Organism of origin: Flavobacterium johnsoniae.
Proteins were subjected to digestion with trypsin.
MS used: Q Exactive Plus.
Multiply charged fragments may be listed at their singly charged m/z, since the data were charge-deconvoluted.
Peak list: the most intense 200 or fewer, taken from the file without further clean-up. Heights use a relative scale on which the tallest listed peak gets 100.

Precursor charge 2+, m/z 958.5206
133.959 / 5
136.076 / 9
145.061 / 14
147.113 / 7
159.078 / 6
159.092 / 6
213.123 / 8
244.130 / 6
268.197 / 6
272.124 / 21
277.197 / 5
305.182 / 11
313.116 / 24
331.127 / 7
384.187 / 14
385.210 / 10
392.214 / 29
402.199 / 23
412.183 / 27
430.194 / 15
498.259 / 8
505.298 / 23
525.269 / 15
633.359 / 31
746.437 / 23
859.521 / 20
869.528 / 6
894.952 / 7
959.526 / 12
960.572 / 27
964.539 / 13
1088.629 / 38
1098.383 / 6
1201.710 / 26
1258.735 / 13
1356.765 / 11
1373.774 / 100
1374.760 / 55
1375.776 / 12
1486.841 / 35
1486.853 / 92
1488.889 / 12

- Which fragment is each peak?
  {"147.113": "y1", "159.078": "b2", "272.124": "int(N(deam)GV)", "305.182": "y3", "313.116": "b4-H2O", "331.127": "b4", "385.210": "int(N(deam)GVL)", "392.214": "y4", "402.199": "a5", "412.183": "b5-H2O", "430.194": "b5", "505.298": "y5", "525.269": "b6-H2O", "633.359": "y6", "746.437": "y7", "859.521": "y8", "960.572": "y9", "1088.629": "y10", "1201.710": "y11", "1258.735": "y12", "1373.774": "y13", "1486.853": "y14"}

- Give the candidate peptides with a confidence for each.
  SAN(deam)GVLN(deam)GLQTLLQISSAK, secure

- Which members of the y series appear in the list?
  y1, y3, y4, y5, y6, y7, y8, y9, y10, y11, y12, y13 and y14.

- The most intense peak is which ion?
  You are looking at y13 at m/z 1373.774, which corresponds to the last 13 residues (NGLQTLLQISSAK), charge 1+.

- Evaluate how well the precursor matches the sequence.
  Compared with the calculated m/z (958.5204), the error amounts to +0.2 ppm.